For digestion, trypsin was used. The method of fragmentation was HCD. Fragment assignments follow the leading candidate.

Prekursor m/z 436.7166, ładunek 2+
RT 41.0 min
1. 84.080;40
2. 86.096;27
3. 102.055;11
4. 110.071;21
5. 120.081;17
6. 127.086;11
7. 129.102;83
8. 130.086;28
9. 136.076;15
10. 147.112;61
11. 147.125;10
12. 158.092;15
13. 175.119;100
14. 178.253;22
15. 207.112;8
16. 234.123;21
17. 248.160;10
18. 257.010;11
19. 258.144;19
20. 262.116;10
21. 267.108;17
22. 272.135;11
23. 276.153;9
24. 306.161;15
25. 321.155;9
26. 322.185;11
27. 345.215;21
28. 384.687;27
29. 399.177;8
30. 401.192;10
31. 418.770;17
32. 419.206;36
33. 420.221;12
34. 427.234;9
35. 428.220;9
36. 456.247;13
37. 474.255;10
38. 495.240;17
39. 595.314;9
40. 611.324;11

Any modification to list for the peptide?
Nope.

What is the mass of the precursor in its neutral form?
Computed: 871.419 Da. Method: (m/z − 1.00728) × 2.

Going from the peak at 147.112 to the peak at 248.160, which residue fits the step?
The residue mass of threonine (T) is 101.048, which matches the gap of 101.048.

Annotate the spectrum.
147.112	y1
248.160	y2
345.215	y3
474.255	y4
306.161	y5²⁺
262.116	b2
399.177	b3
129.102	y1-H2O
130.086	y1-NH3
456.247	y4-H2O
234.123	a2
84.080	imm(K-NH3)
102.055	imm(E)
110.071	imm(H)
120.081	imm(F)

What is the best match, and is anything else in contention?
1. NFHEPTK, probability 0.99

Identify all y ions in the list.
y1, y2, y3, y4 and y5.

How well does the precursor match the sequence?
Expected m/z 436.7167; deviation -0.2 ppm.

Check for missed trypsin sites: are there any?
No.

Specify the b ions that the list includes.
b2 and b3.